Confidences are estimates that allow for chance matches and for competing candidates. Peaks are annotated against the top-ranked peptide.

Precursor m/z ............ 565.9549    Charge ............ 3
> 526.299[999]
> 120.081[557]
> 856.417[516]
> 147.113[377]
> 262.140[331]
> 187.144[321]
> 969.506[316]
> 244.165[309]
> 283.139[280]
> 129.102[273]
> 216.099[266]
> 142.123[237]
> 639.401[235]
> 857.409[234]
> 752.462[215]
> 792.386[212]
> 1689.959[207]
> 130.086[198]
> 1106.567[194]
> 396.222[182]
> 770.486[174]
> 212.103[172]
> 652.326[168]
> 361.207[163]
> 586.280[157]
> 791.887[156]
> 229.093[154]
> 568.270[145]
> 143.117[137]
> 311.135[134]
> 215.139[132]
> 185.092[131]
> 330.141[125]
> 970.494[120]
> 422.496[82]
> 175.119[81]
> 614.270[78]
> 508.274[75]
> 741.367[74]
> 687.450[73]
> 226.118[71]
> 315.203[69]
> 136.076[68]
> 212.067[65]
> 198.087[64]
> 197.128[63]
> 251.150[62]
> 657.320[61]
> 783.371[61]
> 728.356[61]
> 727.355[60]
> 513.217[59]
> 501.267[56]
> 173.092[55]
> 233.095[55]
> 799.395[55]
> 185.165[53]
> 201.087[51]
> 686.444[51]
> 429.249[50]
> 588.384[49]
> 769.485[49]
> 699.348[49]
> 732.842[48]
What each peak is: 147.113 = y(1) +K, 262.140 = y(2) +D, 361.207 = y(3) +V, 508.274 = y(4) +F, 652.326 = y(6) +GS, 799.395 = y(7) +F, 856.417 = y(8) +G, 969.506 = y(9) +L, 1106.567 = y(10) +H, 741.367 = y(13)(2+) +NNF, 791.887 = y(14)(2+) +T, 215.139 = b(2) +IT, 727.355 = b(6), 129.102 = y(1)-H2O, 130.086 = y(1)-NH3, 732.842 = y(13)-NH3(2+), 783.371 = y(14)-NH3(2+), 197.128 = b(2)-H2O, 586.280 = b(11)-NH3(2+), 187.144 = a(2), 330.141 = TNN internal, 513.217 = NNFH internal, 120.081 = imm(F), 792.386 = y(14)(2+) 13C
Best candidate: ITNNFHLGFGSFVDK
Reliability: almost certain
Formula: C79H114N20O22
Theoretical neutral mass: 1694.8417 Da
Share of listed intensity explained: 45%
Bond coverage: 11 of 14
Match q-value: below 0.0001
Protein match: Integrin beta-PS (mys, P11584)
Protein positions: 218-232
Taxon: Drosophila melanogaster
Observed mass: 1694.843 Da
Residues the ladder does not order: N3-F5, G10-S11

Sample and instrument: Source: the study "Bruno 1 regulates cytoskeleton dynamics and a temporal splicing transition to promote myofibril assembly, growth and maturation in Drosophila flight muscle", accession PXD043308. Source organism: Drosophila melanogaster. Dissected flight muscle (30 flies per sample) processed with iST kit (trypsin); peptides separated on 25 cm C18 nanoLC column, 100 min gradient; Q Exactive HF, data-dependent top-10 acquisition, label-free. Sample details: material: flight muscle. Digestion was done with trypsin. Acquired on Q Exactive HF with HCD.